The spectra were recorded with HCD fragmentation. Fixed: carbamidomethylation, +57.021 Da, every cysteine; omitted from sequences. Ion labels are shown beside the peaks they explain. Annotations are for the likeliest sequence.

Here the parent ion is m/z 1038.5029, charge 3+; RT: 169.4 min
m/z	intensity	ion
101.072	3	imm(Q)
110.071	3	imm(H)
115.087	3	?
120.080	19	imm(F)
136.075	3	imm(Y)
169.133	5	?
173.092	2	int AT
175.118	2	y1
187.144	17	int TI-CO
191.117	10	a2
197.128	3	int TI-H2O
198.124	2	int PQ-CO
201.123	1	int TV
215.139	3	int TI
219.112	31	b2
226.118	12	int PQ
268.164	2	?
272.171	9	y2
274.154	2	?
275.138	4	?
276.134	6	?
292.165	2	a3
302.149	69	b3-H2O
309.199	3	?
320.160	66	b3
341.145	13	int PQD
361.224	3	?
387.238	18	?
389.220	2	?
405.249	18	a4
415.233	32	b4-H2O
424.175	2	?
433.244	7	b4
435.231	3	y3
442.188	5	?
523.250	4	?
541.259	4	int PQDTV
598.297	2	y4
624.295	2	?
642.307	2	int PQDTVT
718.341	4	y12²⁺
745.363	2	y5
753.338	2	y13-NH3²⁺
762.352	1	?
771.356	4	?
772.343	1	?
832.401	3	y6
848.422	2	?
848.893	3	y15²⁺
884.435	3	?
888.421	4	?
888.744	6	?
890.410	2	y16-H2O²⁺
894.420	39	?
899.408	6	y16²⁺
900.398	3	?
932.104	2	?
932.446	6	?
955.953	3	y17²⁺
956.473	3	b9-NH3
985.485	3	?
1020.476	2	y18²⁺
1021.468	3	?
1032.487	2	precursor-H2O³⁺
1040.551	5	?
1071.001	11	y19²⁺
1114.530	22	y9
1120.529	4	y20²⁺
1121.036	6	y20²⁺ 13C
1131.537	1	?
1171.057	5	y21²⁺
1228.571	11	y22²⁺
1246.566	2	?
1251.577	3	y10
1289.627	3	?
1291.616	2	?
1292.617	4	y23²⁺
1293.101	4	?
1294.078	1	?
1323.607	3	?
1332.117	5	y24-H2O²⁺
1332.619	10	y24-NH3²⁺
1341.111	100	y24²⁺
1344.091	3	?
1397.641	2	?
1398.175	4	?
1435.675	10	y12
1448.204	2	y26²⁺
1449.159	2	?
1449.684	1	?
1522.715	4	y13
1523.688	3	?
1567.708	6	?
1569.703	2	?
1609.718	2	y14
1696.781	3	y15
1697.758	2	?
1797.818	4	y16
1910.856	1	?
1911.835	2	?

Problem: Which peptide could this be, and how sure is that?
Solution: FATIPQDTVTEITSSSPSHPANSFYYPR - confident

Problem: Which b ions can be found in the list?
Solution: b2, b3 and b4.

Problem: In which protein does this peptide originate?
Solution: Spondin-2 (SPON2, Q9BUD6), residues 202 to 229.

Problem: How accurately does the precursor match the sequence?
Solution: A theoretical m/z of 1038.4999 puts the error at +2.9 ppm.